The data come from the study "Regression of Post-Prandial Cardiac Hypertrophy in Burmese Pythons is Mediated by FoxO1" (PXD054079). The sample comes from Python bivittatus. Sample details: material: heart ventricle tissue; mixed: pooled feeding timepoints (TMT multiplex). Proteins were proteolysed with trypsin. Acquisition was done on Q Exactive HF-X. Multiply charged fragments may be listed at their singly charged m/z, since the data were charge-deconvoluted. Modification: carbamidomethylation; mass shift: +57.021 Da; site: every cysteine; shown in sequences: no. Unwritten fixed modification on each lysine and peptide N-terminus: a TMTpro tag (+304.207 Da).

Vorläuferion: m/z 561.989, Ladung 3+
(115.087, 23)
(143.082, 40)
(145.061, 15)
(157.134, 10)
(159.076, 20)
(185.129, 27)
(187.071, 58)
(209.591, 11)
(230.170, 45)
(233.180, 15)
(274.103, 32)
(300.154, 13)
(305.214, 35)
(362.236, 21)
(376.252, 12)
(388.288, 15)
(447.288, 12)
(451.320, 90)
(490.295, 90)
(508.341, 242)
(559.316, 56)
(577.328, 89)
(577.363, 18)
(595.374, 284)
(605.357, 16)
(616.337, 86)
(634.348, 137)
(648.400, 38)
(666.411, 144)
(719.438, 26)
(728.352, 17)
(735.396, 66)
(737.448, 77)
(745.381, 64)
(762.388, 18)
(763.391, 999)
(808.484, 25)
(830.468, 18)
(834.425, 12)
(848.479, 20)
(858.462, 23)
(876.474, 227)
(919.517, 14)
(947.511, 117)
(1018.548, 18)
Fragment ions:
y1 451.320
y2 508.341
y3 595.374
y4 666.411
y5 737.448
y6 808.484
b1 362.236
b2 490.295
b3 577.328
b4 634.348
b5 763.391
b6 876.474
b7 947.511
b8 1018.548
y3-H2O 577.363
y4-H2O 648.400
y5-H2O 719.438
b3-H2O 559.316
b4-H2O 616.337
b5-H2O 745.381
b6-H2O 858.462
a5 735.396
a6 848.479
a7 919.517
AA-CO internal 115.087
AA internal 143.082
SG internal 145.061
LA-CO internal 157.134
AS internal 159.076
LA internal 185.129
GE internal 187.071
SGE internal 274.103
GEL internal 300.154
tag ion 305.214
Peptide call: GQSGELAAASGK (prob. 0.99)
Mods: only the fixed ones
Intensity explained: 94%
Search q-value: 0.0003
Taxon: Python bivittatus
Precursor neutral mass: 1682.945 Da